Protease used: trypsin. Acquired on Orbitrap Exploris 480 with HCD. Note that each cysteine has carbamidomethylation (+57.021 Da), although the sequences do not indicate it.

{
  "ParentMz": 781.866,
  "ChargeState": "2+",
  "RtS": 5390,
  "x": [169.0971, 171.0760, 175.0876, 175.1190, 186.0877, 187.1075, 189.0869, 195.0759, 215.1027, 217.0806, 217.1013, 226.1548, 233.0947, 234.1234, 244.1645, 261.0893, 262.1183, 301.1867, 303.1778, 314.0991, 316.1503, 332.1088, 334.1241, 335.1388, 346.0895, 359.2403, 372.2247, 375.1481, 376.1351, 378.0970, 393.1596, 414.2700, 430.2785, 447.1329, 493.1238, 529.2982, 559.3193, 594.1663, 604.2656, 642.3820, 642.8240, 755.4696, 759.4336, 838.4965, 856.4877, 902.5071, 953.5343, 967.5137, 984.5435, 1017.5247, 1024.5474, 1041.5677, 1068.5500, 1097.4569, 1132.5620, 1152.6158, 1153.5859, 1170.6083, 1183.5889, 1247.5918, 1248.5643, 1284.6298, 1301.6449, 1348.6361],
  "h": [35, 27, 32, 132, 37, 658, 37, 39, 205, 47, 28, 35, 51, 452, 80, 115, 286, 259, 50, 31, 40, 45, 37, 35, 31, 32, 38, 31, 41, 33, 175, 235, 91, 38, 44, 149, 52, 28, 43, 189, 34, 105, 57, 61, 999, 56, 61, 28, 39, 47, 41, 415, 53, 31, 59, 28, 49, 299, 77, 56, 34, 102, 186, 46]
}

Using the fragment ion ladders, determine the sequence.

Charge 2+ and m/z 781.866 put the neutral mass of the precursor at 1561.717 Da.

y series, C-terminal residue first, counted from water plus a proton (19.018):
y2 244.1645: +225.1467 = maybe K + P; order not shown
y3 301.1867: +57.0222 = G
y4 414.2700: +113.0833 = L/I
y5 529.2982: +115.0282 = D
y6 642.3820: +113.0838 = L/I
y7 755.4696: +113.0876 = L/I
y8 902.5071: +147.0375 = M(+15.99)
y9 1017.5247: +115.0176 = D
y10 1132.5620: +115.0373 = D
y11 1247.5918: +115.0298 = D
y12 1348.6361: +101.0443 = T
Mass difference, last y ion to MH+: 214.09 = maybe D + V; order not shown

b series | from N-terminus | start H+ (1.007):
b2 215.1027: +214.0954 = maybe D + V; order not shown
b3 316.1503: +101.0476 = T

Result: [214.0954]TDDDM(+15.99)LLDLG[225.1467], incomplete where a mass is shown. Mass does not tell L from I, so L stands for either.

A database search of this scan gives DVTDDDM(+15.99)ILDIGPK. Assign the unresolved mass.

The gap of 214.0954 is DV, calculated 214.095.
The gap of 225.1467 is PK, calculated 225.148.
Peptide mass: 1561.718 Da (calculated).

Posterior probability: 99%
Fragment ions: 187.1075 is a2+; 215.1027 is b2+; 226.1548 is y2-H2O+; 244.1645 is y2+; 301.1867 is y3+; 314.0991 is internal-TDD-H2O; 316.1503 is b3+; 332.1088 is internal-TDD; 346.0895 is internal-DDD; 378.0970 is internal-DDM(+15.99); 414.2700 is y4+; 447.1329 is internal-TDDD; 493.1238 is internal-DDDM(+15.99); 529.2982 is y5+; 642.3820 is y6+; 755.4696 is y7+; 902.5071 is y8+; 953.5343 is y9-CH4SO+; 1017.5247 is y9+; 1068.5500 is y10-CH4SO+; 1132.5620 is y10+; 1183.5889 is y11-CH4SO+; 1247.5918 is y11+; 1284.6298 is y12-CH4SO+; 1348.6361 is y12+
Apparently also in the isolation window: NFMEGQPSIEAAIR [z=2] - 175.1190 is y1+; 262.1183 is b2+; 359.2403 is y3+; 393.1596 is b3+; 430.2785 is y4+; 559.3193 is y5+; 759.4336 is y7+; 856.4877 is y8+; 984.5435 is y9+; 1041.5677 is y10+; 1170.6083 is y11+; 1301.6449 is y12+